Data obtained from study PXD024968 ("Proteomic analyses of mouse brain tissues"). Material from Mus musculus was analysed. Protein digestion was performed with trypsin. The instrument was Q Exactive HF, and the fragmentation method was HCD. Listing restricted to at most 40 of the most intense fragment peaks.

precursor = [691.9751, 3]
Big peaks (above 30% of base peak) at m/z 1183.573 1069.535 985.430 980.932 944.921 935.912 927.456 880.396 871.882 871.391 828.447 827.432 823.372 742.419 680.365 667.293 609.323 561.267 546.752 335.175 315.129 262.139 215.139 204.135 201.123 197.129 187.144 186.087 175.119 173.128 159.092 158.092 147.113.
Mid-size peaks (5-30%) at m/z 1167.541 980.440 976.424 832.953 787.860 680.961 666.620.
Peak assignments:
y1 +K: 147.11
y2 +G: 204.14
y3 +M: 335.18
y5 +PE: 561.27
y13^2: 787.86
y14^2 +A: 823.37
y15^2 +N: 880.40
y16^2 +E: 944.92
y17^2 +A: 980.44
b2 +NA: 186.09
b3 +E: 315.13
b10^2: 546.75
b16^2: 935.91
y15-18^2: 871.39
y15-17^2: 871.88
a2: 158.09
Plausible peptides: {"NAENAIEALKEYEPEMGK and a calcium ion in place of two protons (+37.947 Da), position not fixed by the fragments": "90%"}
Observed mass: 2072.903 Da